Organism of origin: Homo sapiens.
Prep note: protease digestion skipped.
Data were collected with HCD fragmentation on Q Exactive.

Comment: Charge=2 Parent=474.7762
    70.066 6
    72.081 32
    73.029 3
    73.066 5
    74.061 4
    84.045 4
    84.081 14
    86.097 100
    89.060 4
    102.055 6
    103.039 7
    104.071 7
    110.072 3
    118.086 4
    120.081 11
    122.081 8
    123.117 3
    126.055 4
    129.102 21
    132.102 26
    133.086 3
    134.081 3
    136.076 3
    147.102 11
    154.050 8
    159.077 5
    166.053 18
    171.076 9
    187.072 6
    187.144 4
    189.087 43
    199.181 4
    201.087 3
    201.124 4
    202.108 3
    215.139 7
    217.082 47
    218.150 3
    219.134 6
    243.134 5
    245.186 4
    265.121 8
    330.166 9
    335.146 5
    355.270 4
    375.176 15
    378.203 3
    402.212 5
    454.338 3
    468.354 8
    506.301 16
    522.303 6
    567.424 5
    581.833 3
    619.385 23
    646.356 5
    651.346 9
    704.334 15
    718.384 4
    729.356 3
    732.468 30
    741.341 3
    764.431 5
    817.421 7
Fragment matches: y1 (166.053) | y2 (265.121) | y3 (378.203) | y4 (506.301) | y5 (619.385) | y6 (732.468) | b2 (217.082) | b3 (330.166) | y2-CH4SO (201.124) | a2 (189.087) | internal EL-CO (215.139) | internal EL (243.134) | internal LIK (355.270) | internal IKIV (454.338) | internal LIKI (468.354) | immonium V (72.081) | immonium E-H2O (84.045) | immonium K-NH3 (84.081) | immonium L/I (86.097) | immonium E (102.055)
Rank 1: SELIKIVM(ox)
Probability: 0.99
Alternative assignments: none
Molecular formula: C42H77N9O13S
Mass error: +1.8 ppm
Protein: Sodium-dependent phosphate transporter 1 (SLC20A1, Q8WUM9)
Species: Homo sapiens
Order not fixed by the main ion series: S1-E2